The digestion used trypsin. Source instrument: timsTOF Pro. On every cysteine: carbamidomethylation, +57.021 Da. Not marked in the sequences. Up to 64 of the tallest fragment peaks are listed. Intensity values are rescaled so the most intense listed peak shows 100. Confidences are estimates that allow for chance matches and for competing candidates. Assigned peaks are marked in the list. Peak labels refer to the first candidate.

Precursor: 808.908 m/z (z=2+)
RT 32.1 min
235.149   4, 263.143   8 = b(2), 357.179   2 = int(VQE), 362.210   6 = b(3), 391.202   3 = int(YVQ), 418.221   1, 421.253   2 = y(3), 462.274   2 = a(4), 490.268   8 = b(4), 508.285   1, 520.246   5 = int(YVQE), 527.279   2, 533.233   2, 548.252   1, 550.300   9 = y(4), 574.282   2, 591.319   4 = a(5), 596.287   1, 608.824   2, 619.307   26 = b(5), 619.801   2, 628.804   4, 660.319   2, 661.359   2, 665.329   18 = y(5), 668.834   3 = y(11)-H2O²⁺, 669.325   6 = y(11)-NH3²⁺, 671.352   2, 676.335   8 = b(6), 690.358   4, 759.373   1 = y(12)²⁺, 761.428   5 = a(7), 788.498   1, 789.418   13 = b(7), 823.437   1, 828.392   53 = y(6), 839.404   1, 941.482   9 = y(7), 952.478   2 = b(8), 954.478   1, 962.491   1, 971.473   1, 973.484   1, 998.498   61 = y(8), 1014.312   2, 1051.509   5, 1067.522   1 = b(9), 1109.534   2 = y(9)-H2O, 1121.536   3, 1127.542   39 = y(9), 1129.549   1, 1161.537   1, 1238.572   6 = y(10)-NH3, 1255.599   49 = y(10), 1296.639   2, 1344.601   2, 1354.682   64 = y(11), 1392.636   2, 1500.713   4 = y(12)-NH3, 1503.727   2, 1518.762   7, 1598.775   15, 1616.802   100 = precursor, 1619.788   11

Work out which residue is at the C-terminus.
Residue: arginine (R).

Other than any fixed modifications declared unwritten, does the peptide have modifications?
The answer is no.

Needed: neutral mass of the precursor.
1615.801 Da, from (m/z − 1.00728) × 2.

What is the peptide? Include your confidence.
VYVQEGIYDEFVR
Probability: 0.99
Competing matches: none close

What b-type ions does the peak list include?
b2, b3, b4, b5, b6, b7, b8 and b9.

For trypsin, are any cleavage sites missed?
No missed sites.

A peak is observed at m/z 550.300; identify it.
That peak, m/z 550.300, is y(4): the last 4 residues (EFVR), charge 1+.